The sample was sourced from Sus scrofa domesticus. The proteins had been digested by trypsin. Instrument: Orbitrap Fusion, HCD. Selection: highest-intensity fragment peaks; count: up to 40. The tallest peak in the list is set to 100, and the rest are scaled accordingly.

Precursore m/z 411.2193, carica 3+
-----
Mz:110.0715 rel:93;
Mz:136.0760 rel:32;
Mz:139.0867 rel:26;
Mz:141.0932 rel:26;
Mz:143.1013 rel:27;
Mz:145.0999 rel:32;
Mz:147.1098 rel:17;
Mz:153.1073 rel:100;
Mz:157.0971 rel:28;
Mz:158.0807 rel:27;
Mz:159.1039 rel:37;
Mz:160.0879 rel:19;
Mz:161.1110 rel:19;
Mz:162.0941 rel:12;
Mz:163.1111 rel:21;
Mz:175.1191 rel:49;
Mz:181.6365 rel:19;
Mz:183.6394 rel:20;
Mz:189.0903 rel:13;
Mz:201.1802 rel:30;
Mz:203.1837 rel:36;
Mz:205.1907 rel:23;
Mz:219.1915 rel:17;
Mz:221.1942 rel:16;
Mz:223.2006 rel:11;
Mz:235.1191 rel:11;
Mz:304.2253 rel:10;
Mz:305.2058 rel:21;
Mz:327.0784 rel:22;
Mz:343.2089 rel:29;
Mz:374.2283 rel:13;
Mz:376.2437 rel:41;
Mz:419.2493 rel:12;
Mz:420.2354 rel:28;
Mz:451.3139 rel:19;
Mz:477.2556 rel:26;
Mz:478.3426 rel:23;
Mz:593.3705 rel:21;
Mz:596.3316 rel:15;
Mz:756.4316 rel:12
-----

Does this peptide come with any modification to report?
Affirmative: an iTRAQ 8-plex tag on the N-terminus.

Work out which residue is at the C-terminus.
Arginine, i.e. R.

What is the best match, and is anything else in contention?
(itraq8)-DGFQHPAR
Estimated probability: 0.90
Alternatives: none in contention

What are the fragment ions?
110.0715 is Imm-H; 175.1191 is y1; 343.2089 is y3; 420.2354 is b1; 477.2556 is b2; 596.3316 is a3

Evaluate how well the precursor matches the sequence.
The theoretical m/z is 411.2210, which gives an error of -4.2 ppm.

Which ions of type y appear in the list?
y1 and y3.

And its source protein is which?
Cell division cycle and apoptosis regulator protein 1 (CCAR1, A0A0B8RTV6), residues 476 to 483.

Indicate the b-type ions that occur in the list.
b1 and b2.